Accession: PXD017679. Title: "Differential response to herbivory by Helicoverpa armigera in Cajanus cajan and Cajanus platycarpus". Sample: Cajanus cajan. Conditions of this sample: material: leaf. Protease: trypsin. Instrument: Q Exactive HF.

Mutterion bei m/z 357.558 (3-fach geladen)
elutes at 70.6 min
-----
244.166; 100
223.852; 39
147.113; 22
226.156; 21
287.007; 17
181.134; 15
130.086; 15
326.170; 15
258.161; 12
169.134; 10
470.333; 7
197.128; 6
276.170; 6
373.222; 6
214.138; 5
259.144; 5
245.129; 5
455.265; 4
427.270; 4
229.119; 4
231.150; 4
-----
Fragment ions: 147.11 (y1), 244.17 (y2), 470.33 (y4), 276.17 (b2), 373.22 (b3), 130.09 (y1-NH3), 226.16 (y2-H2O), 258.16 (b2-H2O), 259.14 (b2-NH3), 455.27 (b4-NH3), 169.13 (internal-PV-CO), 197.13 (internal-PV), 229.12 (internal-VE), 245.13 (internal-FP), 326.17 (internal-PVE)
Leading candidate: KFPVELLPK (prob. 99%)
Mods: none | Chemical formula: C53H87N11O12 | Matched intensity: 74% | Bond coverage: 5 of 8 | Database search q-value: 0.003 | Precursor neutral mass: 1069.652 Da